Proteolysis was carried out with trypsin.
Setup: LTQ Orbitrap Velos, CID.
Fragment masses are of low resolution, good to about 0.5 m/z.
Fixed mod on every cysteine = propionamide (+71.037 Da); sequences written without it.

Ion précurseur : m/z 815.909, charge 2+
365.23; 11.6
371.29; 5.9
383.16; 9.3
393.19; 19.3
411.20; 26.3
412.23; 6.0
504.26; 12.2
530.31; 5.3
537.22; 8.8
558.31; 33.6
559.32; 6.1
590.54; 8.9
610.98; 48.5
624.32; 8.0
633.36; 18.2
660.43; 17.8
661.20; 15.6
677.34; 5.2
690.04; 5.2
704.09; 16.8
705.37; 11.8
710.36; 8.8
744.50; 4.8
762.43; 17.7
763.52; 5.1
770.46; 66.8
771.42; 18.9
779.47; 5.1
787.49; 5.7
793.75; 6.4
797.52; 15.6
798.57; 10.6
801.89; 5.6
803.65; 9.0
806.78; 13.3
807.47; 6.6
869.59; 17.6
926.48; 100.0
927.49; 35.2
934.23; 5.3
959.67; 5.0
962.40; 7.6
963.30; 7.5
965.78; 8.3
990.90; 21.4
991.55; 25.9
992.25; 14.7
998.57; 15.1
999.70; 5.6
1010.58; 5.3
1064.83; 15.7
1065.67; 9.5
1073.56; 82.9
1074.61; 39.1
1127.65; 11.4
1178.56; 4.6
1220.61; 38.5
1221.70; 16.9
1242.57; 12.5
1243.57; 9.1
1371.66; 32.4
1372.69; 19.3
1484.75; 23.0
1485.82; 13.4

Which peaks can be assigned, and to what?
y_4 at 504.26, y_5 at 633.36, y_6 at 770.46, y_7 at 869.59, y_8 at 926.48, y_9 at 1073.56, y_9²⁺ at 537.22, y_10 at 1220.61, y_10²⁺ at 610.98, y_11²⁺ at 660.43, y_12²⁺ at 704.09, b_4 at 411.20, b_5 at 558.31, b_6 at 705.37, b_7 at 762.43, b_9 at 998.57, b_10 at 1127.65, b_11 at 1242.57, b_12 at 1371.66, b_13 at 1484.75, y_3-H2O at 371.29, b_4-H2O at 393.19, b_7-H2O at 744.50, a_5 at 530.31, precursor-H2O²⁺ at 806.78, b_4 13C at 412.23, b_5 13C at 559.32, b_7 13C at 763.52, y_6 13C at 771.42, y_8 13C at 927.49, b_9 13C at 999.70, y_9 13C at 1074.61, y_10 13C at 1221.70, b_11 13C at 1243.57, b_12 13C at 1372.69, b_13 13C at 1485.82

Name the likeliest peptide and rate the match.
[Gln->pyro-Glu]-QLSVFFGVHEDEIK (confidence 0.99)

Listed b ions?
b4, b5, b6, b7, b9, b10, b11, b12 and b13.

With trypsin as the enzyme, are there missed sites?
Zero missed sites.

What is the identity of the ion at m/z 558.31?
The peak at m/z 558.31 is assigned to b_5, which represents the first 5 residues (QLSVF), charge 1+.